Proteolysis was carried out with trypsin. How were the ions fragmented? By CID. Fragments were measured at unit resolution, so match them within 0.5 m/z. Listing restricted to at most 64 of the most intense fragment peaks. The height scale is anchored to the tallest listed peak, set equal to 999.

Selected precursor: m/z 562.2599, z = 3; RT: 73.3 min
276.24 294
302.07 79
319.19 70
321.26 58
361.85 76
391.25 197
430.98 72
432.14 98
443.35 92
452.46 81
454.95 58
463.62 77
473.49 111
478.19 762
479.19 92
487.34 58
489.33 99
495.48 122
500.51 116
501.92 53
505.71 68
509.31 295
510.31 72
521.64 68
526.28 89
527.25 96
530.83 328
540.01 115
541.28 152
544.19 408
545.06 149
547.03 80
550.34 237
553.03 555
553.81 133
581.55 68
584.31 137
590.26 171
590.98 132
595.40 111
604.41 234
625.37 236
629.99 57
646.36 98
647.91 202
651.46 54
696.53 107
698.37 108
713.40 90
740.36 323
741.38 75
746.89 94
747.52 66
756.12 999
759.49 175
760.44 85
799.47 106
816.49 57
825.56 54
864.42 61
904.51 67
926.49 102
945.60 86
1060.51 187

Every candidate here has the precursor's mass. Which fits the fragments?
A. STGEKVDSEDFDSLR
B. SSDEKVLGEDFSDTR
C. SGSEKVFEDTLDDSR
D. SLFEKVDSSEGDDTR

B, peptide SSDEKVLGEDFSDTR. Ion types: b and y; matched: 4 for A, 20 for B, 4 for C and 7 for D.

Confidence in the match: 0.99
Fragment assignments: {"756.12": "y13++ or b14++", "478.19": "y4", "530.83": "b10++", "740.36": "y6", "276.24": "y2", "625.37": "y5", "604.41": "b11++", "647.91": "b12++", "391.25": "y3", "1060.51": "b10", "759.49": "b7", "473.49": "b9++", "595.40": "b11-H2O++", "698.37": "y12++", "696.53": "b13-H2O++", "799.47": "y14++ or b8-NH3", "926.49": "y8", "646.36": "b6", "746.89": "b14-H2O++ or y13-H2O++", "479.19": "y4 M+1", "945.60": "b9", "760.44": "b7 M+1", "816.49": "b8"}